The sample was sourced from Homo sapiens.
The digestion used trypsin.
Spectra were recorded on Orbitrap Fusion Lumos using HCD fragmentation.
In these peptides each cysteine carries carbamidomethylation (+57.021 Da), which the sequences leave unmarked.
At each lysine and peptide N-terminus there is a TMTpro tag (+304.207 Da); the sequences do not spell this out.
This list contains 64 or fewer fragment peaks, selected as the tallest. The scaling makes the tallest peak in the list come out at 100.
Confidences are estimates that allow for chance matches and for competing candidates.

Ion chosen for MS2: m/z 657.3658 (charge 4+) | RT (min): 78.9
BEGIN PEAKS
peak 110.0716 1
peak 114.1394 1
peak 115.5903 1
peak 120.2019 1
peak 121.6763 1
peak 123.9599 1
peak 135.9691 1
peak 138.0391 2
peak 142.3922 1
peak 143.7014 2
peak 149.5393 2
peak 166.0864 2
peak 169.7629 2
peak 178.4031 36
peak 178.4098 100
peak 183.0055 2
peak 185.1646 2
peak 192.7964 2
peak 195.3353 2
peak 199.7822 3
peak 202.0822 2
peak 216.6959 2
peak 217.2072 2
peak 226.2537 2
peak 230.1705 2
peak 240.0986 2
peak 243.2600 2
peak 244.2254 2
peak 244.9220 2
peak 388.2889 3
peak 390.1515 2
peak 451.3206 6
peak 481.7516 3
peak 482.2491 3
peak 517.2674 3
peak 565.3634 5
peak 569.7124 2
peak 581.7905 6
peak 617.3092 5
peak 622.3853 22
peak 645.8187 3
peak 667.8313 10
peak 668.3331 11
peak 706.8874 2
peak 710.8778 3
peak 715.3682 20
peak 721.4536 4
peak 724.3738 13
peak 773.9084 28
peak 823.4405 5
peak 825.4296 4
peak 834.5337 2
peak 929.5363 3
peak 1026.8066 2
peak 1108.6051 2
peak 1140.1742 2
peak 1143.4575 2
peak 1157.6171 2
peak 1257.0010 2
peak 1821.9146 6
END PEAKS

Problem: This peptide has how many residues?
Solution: 18 residues in total.

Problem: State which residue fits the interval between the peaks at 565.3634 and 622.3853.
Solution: The two peaks differ by 57.0219; this matches glycine (G), residue mass 57.0215.

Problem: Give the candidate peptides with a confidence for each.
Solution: ELYDHAEATIVVM[+15.9949]LVGNK
Confidence: very high, 99%

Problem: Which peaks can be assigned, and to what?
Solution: imm(H) 110.0716 | y1 451.3206 | b5 2+ 481.7516 | b5 2+ isotope 482.2491 | b6 2+ 517.2674 | y2 565.3634 | b7 2+ 581.7905 | b8 2+ 617.3092 | y3 622.3853 | b9 2+ 667.8313 | b9 2+ isotope 668.3331 | b10-H2O 2+ 715.3682 | y4 721.4536 | b10 2+ 724.3738 | b11 2+ 773.9084 | b12 2+ 823.4405 | b4 825.4296 | y5 834.5337